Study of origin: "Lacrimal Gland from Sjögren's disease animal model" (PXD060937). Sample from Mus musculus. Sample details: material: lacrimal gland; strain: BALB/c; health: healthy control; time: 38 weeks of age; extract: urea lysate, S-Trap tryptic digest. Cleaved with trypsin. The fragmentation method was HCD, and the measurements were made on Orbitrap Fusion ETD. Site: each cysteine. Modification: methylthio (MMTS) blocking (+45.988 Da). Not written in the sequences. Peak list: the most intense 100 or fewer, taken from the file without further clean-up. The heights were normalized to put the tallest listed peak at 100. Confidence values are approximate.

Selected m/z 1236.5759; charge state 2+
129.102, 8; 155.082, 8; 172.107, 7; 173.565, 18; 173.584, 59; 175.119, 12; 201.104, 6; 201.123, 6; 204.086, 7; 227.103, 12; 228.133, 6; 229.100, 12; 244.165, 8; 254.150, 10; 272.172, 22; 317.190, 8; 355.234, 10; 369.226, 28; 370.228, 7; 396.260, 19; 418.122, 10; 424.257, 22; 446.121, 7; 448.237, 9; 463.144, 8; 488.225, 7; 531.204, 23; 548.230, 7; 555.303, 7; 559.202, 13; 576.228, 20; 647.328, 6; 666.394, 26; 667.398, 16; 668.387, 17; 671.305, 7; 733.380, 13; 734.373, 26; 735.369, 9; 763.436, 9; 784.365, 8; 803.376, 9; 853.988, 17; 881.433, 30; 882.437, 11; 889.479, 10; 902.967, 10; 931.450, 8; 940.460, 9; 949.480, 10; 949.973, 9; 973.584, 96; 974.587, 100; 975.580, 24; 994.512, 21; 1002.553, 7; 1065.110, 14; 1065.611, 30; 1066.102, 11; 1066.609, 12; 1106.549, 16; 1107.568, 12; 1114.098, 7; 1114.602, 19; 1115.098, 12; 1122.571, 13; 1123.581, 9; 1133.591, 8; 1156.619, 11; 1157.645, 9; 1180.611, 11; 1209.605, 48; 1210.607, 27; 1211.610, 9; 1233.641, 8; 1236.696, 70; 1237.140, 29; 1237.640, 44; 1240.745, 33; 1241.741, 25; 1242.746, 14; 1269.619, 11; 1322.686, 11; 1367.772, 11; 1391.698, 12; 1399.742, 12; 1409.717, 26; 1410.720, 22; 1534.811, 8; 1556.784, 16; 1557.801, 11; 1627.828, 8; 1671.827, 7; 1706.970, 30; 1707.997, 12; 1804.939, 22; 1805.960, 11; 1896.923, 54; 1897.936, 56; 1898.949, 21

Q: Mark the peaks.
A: 175.119 = y1+ +R; 317.190 = y3+ +AA; 448.237 = y4+ +M; 647.328 = y6+ +QA; 881.433 = y8+ +FS; 994.512 = y9+ +I; 1122.571 = y10+ +Q; 1209.605 = y11+ +S; 1322.686 = y12+ +I; 1409.717 = y13+ +S; 1556.784 = y14+ +F; 1896.923 = y17+ +PEN; 463.144 = b5+; 576.228 = b6+ +L; 1391.698 = y13-H2O+; 940.460 = y17-NH3++; 446.121 = b5-NH3+; 559.202 = b6-NH3+; 548.230 = a6+; 882.437 = y8+ M+1; 1123.581 = y10+ M+1; 1210.607 = y11+ M+1; 1211.610 = y11+ M+2; 1410.720 = y13+ M+1; 1897.936 = y17+ M+1; 1898.949 = y17+ M+2

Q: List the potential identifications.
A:
1. ACGANLPENFSISQIFSQAMAAR (prob. 0.99)

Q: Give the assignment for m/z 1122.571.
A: Ion y10+ is the peak at m/z 1122.571: the last 10 residues (QIFSQAMAAR), charge 1+.

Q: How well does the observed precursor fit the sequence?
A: The error is -0.9 ppm relative to the theoretical m/z of 1236.5771.